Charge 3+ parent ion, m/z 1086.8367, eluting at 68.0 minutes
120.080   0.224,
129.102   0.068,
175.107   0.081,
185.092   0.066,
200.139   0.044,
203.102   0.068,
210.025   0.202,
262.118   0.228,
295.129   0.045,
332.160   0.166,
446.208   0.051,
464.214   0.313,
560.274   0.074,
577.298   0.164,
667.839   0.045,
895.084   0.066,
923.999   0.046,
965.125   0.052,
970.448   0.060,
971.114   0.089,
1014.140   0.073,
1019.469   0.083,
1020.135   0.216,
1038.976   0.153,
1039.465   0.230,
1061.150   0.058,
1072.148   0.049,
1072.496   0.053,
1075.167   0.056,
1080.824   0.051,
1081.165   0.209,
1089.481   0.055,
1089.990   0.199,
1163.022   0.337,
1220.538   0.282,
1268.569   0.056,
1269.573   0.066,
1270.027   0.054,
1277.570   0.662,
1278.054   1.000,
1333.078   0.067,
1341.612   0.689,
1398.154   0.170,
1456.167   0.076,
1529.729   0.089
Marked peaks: y2 (295.13); y10++ (667.84); y16++ (1038.98); y17++ (1089.48); y18++ (1163.02); y19++ (1220.54); y20++ (1277.57); y21++ (1341.61); y22++ (1398.15); y23+++ (970.45); y24+++ (1019.47); b2 (203.10); b4 (464.21); b5 (577.30); y20-H2O++ (1268.57); y21-NH3++ (1333.08); b2-H2O (185.09); b3-H2O (332.16); b4-H2O (446.21); b5-NH3 (560.27); a2 (175.11); precursor-H2O+++ (1080.82); precursor-NH3+++ (1081.17); int(FN) (262.12); imm F (120.08)
Possible sequences: {"TTFNIKNDFTPEEEEEVRRENQWAFE": "90%"}
PTMs: none | Chemical formula: C143H208N38O50 | Calculated mass: 3257.4901 Da | Precursor error: -0.6 ppm | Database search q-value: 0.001 | Protein: SKP1-like protein 1A (SKP1A, Q39255) | Precursor neutral mass: 3257.488 Da | Residues whose order the peaks leave open: P11-E16, V17-A24, F25-E26

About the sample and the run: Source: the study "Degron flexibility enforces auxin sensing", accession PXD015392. The sample material stems from Arabidopsis thaliana. Proteolysis: trypsin. Source instrument: Q Exactive Plus.